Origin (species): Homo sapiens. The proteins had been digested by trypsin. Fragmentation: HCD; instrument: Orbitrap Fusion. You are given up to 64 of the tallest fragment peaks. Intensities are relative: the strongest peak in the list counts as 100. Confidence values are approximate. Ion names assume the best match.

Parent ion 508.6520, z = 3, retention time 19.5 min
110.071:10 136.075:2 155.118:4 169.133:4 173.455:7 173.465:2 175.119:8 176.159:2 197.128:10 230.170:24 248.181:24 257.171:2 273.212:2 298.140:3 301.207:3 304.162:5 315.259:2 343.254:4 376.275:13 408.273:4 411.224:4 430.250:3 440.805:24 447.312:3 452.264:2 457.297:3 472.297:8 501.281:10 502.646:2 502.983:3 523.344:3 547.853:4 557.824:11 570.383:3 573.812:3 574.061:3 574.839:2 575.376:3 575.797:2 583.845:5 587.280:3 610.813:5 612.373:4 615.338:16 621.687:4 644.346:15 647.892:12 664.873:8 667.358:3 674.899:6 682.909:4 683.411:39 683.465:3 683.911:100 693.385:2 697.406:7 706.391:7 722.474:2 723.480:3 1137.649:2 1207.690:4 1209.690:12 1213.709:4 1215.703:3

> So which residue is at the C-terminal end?
That is lysine (K).

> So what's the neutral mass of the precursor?
By the relation M = (m/z − 1.00728) × 3, M is 1522.934 Da.

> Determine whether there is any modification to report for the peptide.
Yes, the peptide is modified: a TMT 6/10/11-plex tag on the N-terminus, a TMT 6/10/11-plex tag on K5 and a TMT 6/10/11-plex tag on K7.

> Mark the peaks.
y1 +K[TMT6plex] = 376.28, y2 +F = 523.34, y3 2+ +K[TMT6plex] = 440.81, y5 2+ +VD = 547.85, y6 2+ +E = 612.37, b1 +[TMT6plex]-A = 301.21, b2 +E = 430.25, b4 +VD = 644.35, b6 2+ +K[TMT6plex]F = 574.84, a1 = 273.21, prec-H2O 3+ = 502.65, intact tag = 230.17, prec-H2O 3+ isotope = 502.98

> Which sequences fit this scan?
[TMT6plex]-AEVDK[TMT6plex]FK[TMT6plex]
ID confidence: almost certain